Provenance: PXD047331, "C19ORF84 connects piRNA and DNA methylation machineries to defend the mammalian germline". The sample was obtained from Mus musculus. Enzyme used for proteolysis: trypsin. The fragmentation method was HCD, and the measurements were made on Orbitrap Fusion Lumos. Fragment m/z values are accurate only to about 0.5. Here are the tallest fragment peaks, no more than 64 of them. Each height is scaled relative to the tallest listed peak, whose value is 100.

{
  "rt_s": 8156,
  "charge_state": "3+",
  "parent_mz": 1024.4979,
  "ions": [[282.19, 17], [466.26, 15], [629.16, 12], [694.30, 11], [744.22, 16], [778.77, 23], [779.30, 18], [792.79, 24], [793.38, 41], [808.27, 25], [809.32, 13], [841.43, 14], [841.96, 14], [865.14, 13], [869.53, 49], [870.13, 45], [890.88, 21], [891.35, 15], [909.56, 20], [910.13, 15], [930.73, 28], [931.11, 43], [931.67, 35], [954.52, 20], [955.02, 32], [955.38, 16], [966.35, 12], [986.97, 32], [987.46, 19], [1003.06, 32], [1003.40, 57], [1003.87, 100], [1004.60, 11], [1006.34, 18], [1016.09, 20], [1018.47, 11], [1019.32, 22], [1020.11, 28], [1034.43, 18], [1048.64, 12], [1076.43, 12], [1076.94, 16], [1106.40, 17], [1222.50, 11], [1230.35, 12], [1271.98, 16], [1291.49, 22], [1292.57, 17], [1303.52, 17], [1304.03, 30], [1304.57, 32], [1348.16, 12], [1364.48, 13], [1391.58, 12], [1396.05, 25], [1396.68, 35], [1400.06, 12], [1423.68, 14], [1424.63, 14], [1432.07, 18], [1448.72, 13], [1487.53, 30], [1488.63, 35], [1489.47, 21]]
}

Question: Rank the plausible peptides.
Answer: LPAPSPGLQDGEVEGHPVWALIYYC(cam)M(ox)R 0.99

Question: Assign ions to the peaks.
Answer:
282.19 b3
466.26 b5
793.38 b16²⁺
808.27 y5
809.32 y5+i
841.43 y13²⁺ or b17²⁺
869.53 y22³⁺
890.88 b18²⁺
931.11 y24³⁺
954.52 y25³⁺
986.97 y26³⁺
1018.47 parent-H2O³⁺
1020.11 y16²⁺
1034.43 y7
1048.64 y17²⁺
1076.43 b21²⁺
1106.40 y18²⁺
1291.49 y9
1292.57 y9+i
1304.03 y22²⁺
1396.05 y24²⁺
1487.53 y11

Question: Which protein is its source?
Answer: Nuclear pore complex protein Nup93 (Nup93, Q8BJ71), residues 301 to 327.

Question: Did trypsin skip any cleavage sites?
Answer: It has none.

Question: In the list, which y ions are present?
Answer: y5, y7, y9, y11, y16, y17, y18, y22, y24, y25 and y26.